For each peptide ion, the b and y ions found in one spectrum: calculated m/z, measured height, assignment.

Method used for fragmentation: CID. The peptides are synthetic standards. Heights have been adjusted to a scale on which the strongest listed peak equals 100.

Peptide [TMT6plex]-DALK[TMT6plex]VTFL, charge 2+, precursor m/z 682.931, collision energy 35
[
(279.170, 2) [y(2)]
(345.197, 27) [b(1)]
(416.234, 13) [b(2)]
(443.792, 60) [b(4)++]
(479.286, 21) [y(4)]
(493.326, 58) [b(5)++]
(510.836, 4) [y(7)++]
(529.318, 15) [b(3)]
(543.850, 100) [b(6)++]
(617.384, 77) [b(7)++]
(836.544, 20) [y(5)]
(886.576, 6) [b(4)]
(949.628, 15) [y(6)]
(985.645, 7) [b(5)]
(1020.665, 36) [y(7)]
(1086.692, 3) [b(6)]
]

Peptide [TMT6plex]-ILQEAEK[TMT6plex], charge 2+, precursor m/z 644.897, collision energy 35
[
(343.254, 54) [b(1)]
(376.276, 49) [y(1)]
(456.338, 40) [b(2)]
(473.774, 6) [y(6)++]
(505.318, 23) [y(2)]
(576.355, 60) [y(3)]
(584.397, 37) [b(3)]
(705.398, 40) [y(4)]
(713.440, 43) [b(4)]
(784.477, 20) [b(5)]
(833.457, 40) [y(5)]
(913.519, 34) [b(6)]
(946.541, 100) [y(6)]
]

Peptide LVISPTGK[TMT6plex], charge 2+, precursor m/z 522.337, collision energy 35
[
(213.160, 19) [b(2)]
(316.202, 65) [y(4)++]
(326.244, 16) [b(3)]
(359.718, 32) [y(5)++]
(376.276, 27) [y(1)]
(413.276, 47) [b(4)]
(416.260, 57) [y(6)++]
(433.297, 11) [y(2)]
(465.795, 6) [y(7)++]
(510.329, 7) [b(5)]
(534.345, 10) [y(3)]
(611.376, 5) [b(6)]
(631.398, 100) [y(4)]
(668.398, 5) [b(7)]
(718.430, 44) [y(5)]
(831.514, 16) [y(6)]
]

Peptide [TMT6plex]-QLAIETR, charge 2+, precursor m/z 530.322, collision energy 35
[
(175.119, 7) [y(1)]
(259.650, 5) [y(4)++]
(276.167, 85) [y(2)]
(358.229, 11) [b(1)]
(405.209, 2) [y(3)]
(471.313, 8) [b(2)]
(518.293, 4) [y(4)]
(542.350, 12) [b(3)]
(589.330, 6) [y(5)]
(655.434, 19) [b(4)]
(702.414, 11) [y(6)]
(784.477, 100) [b(5)]
(885.524, 8) [b(6)]
]

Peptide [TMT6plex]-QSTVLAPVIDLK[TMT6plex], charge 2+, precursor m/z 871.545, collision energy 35
[
(358.229, 8) [b(1)]
(376.276, 13) [y(1)]
(445.261, 7) [b(2)]
(489.360, 69) [y(2)]
(546.308, 18) [b(3)]
(604.387, 13) [y(3)]
(645.377, 41) [b(4)]
(717.471, 10) [y(4)]
(758.461, 63) [b(5)]
(816.539, 2) [y(5)]
(829.498, 100) [b(6)]
(913.592, 95) [y(6)]
(926.551, 1) [b(7)]
(984.629, 45) [y(7)]
(1025.619, 8) [b(8)]
(1097.713, 43) [y(8)]
(1138.703, 7) [b(9)]
(1196.782, 14) [y(9)]
(1253.730, 49) [b(10)]
(1297.829, 8) [y(10)]
(1366.814, 7) [b(11)]
(1384.861, 17) [y(11)]
]

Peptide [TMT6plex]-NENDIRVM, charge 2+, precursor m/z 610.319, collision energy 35
[
(344.213, 1) [b(1)]
(405.228, 1) [y(3)]
(473.256, 4) [b(2)]
(486.259, 15) [b(6)++]
(518.312, 98) [y(4)]
(535.793, 7) [b(7)++]
(587.299, 2) [b(3)]
(702.326, 100) [b(4)]
(747.382, 2) [y(6)]
(815.410, 2) [b(5)]
]

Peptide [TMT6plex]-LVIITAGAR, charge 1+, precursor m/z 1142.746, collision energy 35
[
(343.254, 16) [b(1)]
(374.215, 3) [y(4)]
(442.323, 63) [b(2)]
(475.262, 4) [y(5)]
(555.407, 100) [b(3)]
(588.346, 4) [y(6)]
(668.491, 94) [b(4)]
(701.430, 5) [y(7)]
(769.539, 62) [b(5)]
(800.499, 4) [y(8)]
(840.576, 43) [b(6)]
(897.597, 86) [b(7)]
(968.634, 87) [b(8)]
]

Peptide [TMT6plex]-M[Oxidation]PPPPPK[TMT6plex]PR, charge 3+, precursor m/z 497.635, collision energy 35
[
(175.119, 19) [y(1)]
(272.172, 39) [y(2)]
(363.745, 7) [y(4)++]
(377.206, 68) [b(1)]
(412.271, 14) [y(5)++]
(460.798, 45) [y(6)++]
(474.258, 17) [b(2)]
(509.324, 26) [y(7)++]
(557.850, 100) [y(8)++]
(571.311, 5) [b(3)]
(610.367, 39) [b(7)++]
(629.430, 2) [y(3)]
(658.894, 47) [b(8)++]
(668.364, 53) [b(4)]
(726.482, 15) [y(4)]
(765.417, 3) [b(5)]
(823.535, 15) [y(5)]
(862.469, 1) [b(6)]
(920.588, 6) [y(6)]
(1017.641, 2) [y(7)]
]

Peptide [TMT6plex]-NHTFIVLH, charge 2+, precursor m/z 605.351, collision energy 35
[
(269.161, 23) [y(2)]
(344.213, 3) [b(1)]
(365.218, 17) [y(6)++]
(368.229, 11) [y(3)]
(421.740, 49) [b(5)++]
(433.748, 1) [y(7)++]
(471.274, 80) [b(6)++]
(481.272, 10) [b(2)]
(527.816, 34) [b(7)++]
(582.320, 21) [b(3)]
(628.382, 2) [y(5)]
(729.388, 12) [b(4)]
(842.472, 28) [b(5)]
(866.488, 2) [y(7)]
(941.541, 61) [b(6)]
(1054.625, 100) [b(7)]
]

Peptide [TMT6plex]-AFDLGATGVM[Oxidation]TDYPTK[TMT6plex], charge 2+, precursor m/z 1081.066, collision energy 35
[
(376.276, 9) [y(1)]
(563.303, 52) [b(3)]
(574.376, 35) [y(3)]
(676.387, 13) [b(4)]
(733.408, 13) [b(5)]
(737.440, 100) [y(4)]
(804.445, 17) [b(6)]
(852.466, 9) [y(5)]
(905.493, 13) [b(7)]
(953.514, 9) [y(6)]
(962.514, 9) [b(8)]
(1061.583, 17) [b(9)]
(1100.550, 4) [y(7)]
(1256.639, 9) [y(9)]
(1357.687, 9) [y(10)]
(1424.693, 43) [b(12)]
(1485.746, 9) [y(12)]
(1587.756, 13) [b(13)]
(1598.830, 17) [y(13)]
]

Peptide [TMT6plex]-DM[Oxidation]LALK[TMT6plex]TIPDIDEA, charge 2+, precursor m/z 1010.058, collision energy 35
[
(447.209, 1) [y(4)]
(615.843, 5) [y(9)++]
(624.375, 12) [b(7)++]
(659.288, 33) [y(6)]
(672.385, 13) [y(10)++]
(676.354, 3) [b(4)]
(680.917, 27) [b(8)++]
(707.903, 1) [y(11)++]
(729.444, 2) [b(9)++]
(764.445, 1) [y(12)++]
(772.372, 6) [y(7)]
(786.957, 97) [b(10)++]
(789.438, 6) [b(5)]
(837.963, 2) [y(13)++]
(843.499, 21) [b(11)++]
(873.420, 3) [y(8)]
(901.013, 100) [b(12)++]
(965.534, 42) [b(13)++]
(1146.696, 5) [b(6)]
(1230.678, 7) [y(9)]
(1247.743, 6) [b(7)]
(1343.762, 10) [y(10)]
(1360.827, 21) [b(8)]
(1457.880, 1) [b(9)]
(1801.018, 1) [b(12)]
]

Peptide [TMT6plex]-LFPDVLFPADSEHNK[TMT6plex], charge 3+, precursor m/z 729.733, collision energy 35
[
(314.192, 14) [y(3)++]
(343.254, 41) [b(1)]
(376.276, 100) [y(1)]
(378.714, 3) [y(4)++]
(422.230, 13) [y(5)++]
(479.743, 8) [y(6)++]
(490.323, 63) [b(2)]
(515.262, 21) [y(7)++]
(563.788, 85) [y(8)++]
(587.375, 10) [b(3)]
(627.378, 43) [y(3)]
(637.322, 36) [y(9)++]
(693.864, 28) [y(10)++]
(702.402, 59) [b(4)]
(743.399, 14) [y(11)++]
(756.420, 16) [y(4)]
(800.912, 2) [y(12)++]
(801.471, 32) [b(5)]
(843.452, 11) [y(5)]
(849.440, 83) [y(13)++]
(906.462, 45) [b(14)++]
(914.555, 48) [b(6)]
(922.973, 11) [y(14)++]
(958.479, 14) [y(6)]
(1029.516, 10) [y(7)]
(1061.623, 44) [b(7)]
(1126.569, 37) [y(8)]
(1158.676, 15) [b(8)]
(1229.713, 9) [b(9)]
(1273.637, 3) [y(9)]
(1344.740, 5) [b(10)]
(1560.815, 6) [b(12)]
]

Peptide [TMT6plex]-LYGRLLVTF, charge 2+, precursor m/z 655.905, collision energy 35
[
(267.134, 19) [y(2)]
(343.254, 27) [b(1)]
(360.224, 33) [b(4)++]
(366.202, 1) [y(3)]
(403.250, 4) [y(7)++]
(416.766, 14) [b(5)++]
(473.308, 57) [b(6)++]
(479.286, 2) [y(4)]
(506.318, 14) [b(2)]
(522.842, 75) [b(7)++]
(563.339, 7) [b(3)]
(573.366, 100) [b(8)++]
(719.440, 5) [b(4)]
(748.472, 3) [y(6)]
(805.493, 22) [y(7)]
(832.524, 3) [b(5)]
(945.608, 15) [b(6)]
(968.556, 68) [y(8)]
(1044.677, 25) [b(7)]
(1145.724, 4) [b(8)]
]

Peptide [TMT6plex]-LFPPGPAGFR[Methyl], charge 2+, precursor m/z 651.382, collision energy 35
[
(343.254, 33) [b(1)]
(358.198, 1) [y(7)++]
(406.724, 5) [y(8)++]
(490.323, 60) [b(2)]
(561.314, 2) [y(5)]
(587.375, 4) [b(3)]
(618.336, 9) [y(6)]
(715.389, 13) [y(7)]
(741.450, 7) [b(5)]
(812.441, 100) [y(8)]
(909.540, 3) [b(7)]
(959.510, 41) [y(9)]
(966.561, 4) [b(8)]
(1113.629, 7) [b(9)]
]